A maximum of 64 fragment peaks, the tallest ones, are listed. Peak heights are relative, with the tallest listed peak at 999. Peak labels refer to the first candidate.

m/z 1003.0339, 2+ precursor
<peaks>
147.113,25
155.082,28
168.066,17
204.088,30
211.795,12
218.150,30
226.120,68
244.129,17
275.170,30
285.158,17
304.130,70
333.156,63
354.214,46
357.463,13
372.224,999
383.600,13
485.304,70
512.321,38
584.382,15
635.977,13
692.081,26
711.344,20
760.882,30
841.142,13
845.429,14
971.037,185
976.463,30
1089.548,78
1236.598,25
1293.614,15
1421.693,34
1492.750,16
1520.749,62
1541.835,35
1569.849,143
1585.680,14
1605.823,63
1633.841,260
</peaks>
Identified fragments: y1 = 147.113 | y2 = 218.150 | y3 = 275.170 | y4 = 372.224 | y5 = 485.304 | y6 = 584.382 | b4 = 512.321 | b7 = 845.429 | b8 = 976.463 | b9 = 1089.548 | b10 = 1236.598 | b11 = 1293.614 | b12 = 1421.693 | b12^2 = 711.344 | b13 = 1520.749 | b13^2 = 760.882 | b14 = 1633.841 | y4-H2O = 354.214 | b14-CH4SO = 1569.849 | parent-CH4SO^2 = 971.037 | internal PG = 155.082 | internal PGA = 226.120 | internal GQV = 285.158 | internal FGQ = 333.156
Ranking:
#1 RLLEGM[Oxidation]EMIFGQVIPGAK [90%]
#2 RLLEGMEM[Oxidation]IFGQVIPGAK [10%]
Modifications: oxidation on M6
Formula: C89H149N23O25S2
Monoisotopic mass: 2004.0536 Da
Explained intensity: 87%
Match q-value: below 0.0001
Precursor neutral mass: 2004.053 Da

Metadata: Sample organism: Bos taurus. Sample conditions: material: anterior pituitary; time: 21 weeks of age. The protease here was trypsin. These are HCD spectra acquired on Q Exactive HF.